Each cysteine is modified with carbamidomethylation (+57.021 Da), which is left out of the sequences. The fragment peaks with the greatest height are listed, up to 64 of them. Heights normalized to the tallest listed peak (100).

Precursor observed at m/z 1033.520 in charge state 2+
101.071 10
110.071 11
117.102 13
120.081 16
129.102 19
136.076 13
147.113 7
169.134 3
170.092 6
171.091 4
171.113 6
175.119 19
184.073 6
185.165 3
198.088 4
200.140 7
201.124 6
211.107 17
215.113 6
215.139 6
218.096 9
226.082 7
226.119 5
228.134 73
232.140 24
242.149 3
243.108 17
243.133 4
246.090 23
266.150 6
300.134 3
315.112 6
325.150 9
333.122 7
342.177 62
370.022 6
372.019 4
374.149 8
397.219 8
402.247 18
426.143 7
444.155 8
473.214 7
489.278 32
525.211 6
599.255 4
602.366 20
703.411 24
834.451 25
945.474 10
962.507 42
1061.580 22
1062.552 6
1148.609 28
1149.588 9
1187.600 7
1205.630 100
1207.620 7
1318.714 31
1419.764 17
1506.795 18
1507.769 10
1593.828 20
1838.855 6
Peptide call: VQNMSSTLGSVQMTLSGLGR (confidence 99%)
Modified residues: none | Calculated monoisotopic mass: 2065.0296 Da | Share of listed intensity explained: 77% | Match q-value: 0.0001 | Species: Neurospora crassa
Explained peaks:
101.071,imm. Q
171.113,LG internal
175.119,y1
200.140,a2
201.124,LS internal
211.107,b2-NH3
215.113,y2-NH3
215.139,TL internal
218.096,NM-CO internal
228.134,b2
232.140,y2
243.108,QN internal
246.090,NM internal
315.112,NMS-H2O internal
325.150,b3-NH3
333.122,NMS internal
342.177,b3
374.149,QNM internal
402.247,y4
473.214,b4
489.278,y5
602.366,y6
703.411,y7
834.451,y8
945.474,y9-NH3
962.507,y9
1061.580,y10
1148.609,y11
1205.630,y12
1318.714,y13
1419.764,y14
1506.795,y15
1593.828,y16

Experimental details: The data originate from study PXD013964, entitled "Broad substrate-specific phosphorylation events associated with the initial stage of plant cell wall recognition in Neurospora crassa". Sample: Neurospora crassa. Sample details: strain: FGSC 2489; genotype: wild type; medium: Vogel's salts, pre-grown on 2% sucrose; treatment: glucomannodextrins; dose: 2 mM; time: 2 minute. Proteins were proteolysed with trypsin. The measurements were made on Q Exactive.